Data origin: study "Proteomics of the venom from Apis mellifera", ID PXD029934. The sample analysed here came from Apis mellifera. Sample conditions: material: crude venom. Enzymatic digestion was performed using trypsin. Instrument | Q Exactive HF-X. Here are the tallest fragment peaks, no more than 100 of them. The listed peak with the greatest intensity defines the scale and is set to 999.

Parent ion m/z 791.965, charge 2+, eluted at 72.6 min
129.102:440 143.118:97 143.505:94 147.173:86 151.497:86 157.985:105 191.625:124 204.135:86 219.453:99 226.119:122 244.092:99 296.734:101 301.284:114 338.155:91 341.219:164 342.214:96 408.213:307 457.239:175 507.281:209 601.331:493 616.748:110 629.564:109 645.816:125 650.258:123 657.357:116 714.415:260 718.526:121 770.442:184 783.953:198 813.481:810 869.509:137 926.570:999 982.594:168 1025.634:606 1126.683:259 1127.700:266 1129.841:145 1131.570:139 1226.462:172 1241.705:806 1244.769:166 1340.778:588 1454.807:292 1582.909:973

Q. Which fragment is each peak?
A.
  601.331 y5
  714.415 y6 +L
  813.481 y7 +V
  926.570 y8 +L
  1025.634 y9 +V
  1126.683 y10 +T
  1241.705 y11 +D
  1340.778 y12 +V
  342.214 b3 +KNV
  457.239 b4 +D
  657.357 b6 +TV
  770.442 b7 +L
  869.509 b8 +V
  982.594 b9 +L
  226.119 b2-NH3
  1582.909 precursor

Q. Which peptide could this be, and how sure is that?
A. KNVDTVLVLPSIER [confident]

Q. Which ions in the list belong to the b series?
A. b3, b4, b6, b7, b8 and b9.

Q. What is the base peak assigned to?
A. At m/z 926.570: y8, corresponding to the last 8 residues (LVLPSIER), charge 1+.

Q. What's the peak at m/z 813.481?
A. m/z 813.481 represents y7, namely the last 7 residues (VLPSIER), charge 1+.

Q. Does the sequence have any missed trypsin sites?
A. 1, on the C-terminal side of K1.